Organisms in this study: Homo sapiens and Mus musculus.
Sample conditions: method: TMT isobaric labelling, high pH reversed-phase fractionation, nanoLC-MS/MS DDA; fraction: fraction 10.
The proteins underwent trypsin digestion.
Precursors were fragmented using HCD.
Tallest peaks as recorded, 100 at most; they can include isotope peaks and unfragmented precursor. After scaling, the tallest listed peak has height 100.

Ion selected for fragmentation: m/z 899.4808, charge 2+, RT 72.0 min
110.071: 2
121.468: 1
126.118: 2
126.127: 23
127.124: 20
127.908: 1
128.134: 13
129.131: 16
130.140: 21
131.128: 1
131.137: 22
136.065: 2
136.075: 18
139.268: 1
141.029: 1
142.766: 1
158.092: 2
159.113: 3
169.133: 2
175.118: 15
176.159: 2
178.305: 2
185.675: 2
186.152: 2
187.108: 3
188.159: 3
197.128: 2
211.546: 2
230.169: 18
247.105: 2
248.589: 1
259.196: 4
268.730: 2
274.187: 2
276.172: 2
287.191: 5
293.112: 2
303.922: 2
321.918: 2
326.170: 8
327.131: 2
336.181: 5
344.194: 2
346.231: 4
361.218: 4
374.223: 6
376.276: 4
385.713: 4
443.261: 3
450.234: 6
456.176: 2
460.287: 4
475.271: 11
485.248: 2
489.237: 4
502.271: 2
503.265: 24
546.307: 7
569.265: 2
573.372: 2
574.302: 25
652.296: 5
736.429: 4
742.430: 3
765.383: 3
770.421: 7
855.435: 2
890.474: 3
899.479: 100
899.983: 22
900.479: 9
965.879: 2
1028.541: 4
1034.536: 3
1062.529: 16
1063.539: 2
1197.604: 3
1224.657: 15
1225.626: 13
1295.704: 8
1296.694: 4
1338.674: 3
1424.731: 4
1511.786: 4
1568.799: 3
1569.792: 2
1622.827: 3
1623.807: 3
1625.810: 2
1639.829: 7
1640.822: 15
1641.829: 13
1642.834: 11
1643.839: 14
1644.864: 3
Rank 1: (+229.16)-GSEAPVEYYIVSVR (prob. 0.99)
Elemental formula: C79[13C]4H129N18[15N]O25
Theoretical neutral mass: 1796.9512 Da
Mass error: -2.3 ppm
Explained intensity: 76%
Cleavages seen: 11 of 13
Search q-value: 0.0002
Observed mass: 1796.947 Da
Stretches of unproven order: P5-V6, E7-Y8
Labelled peaks: 126.118 -> tag reporter, 126.127 -> tag reporter, 127.124 -> tag reporter, 128.134 -> tag reporter, 129.131 -> tag reporter, 130.140 -> tag reporter, 131.137 -> tag reporter, 136.075 -> Imm-Y, 158.092 -> y1-NH3, 159.113 -> internal VS-CO, 169.133 -> internal PV-CO, 175.118 -> y1, 187.108 -> internal VS, 197.128 -> internal PV, 230.169 -> whole tag, 259.196 -> a1, 274.187 -> y2, 287.191 -> b1, 293.112 -> internal EY, 326.170 -> internal PVE, 327.131 -> internal YY, 344.194 -> y3-NH3, 346.231 -> a2, 361.218 -> y3, 374.223 -> b2, 443.261 -> y4-NH3, 456.176 -> internal EYY, 460.287 -> y4, 475.271 -> a3, 489.237 -> internal PVEY, 503.265 -> b3, 546.307 -> a4, 573.372 -> y5, 574.302 -> b4, 652.296 -> internal PVEYY, 736.429 -> y6, 742.430 -> a6, 765.383 -> internal PVEYYI, 770.421 -> b6, 890.474 -> precursor-H2O²⁺, 899.479 -> precursor²⁺, 899.983 -> precursor²⁺ isotope, 900.479 -> precursor²⁺ 2nd isotope, 1028.541 -> y8, 1034.536 -> a8, 1062.529 -> b8, 1063.539 -> b8 isotope, 1224.657 -> y10, 1295.704 -> y11, 1338.674 -> b10, 1424.731 -> y12, 1511.786 -> y13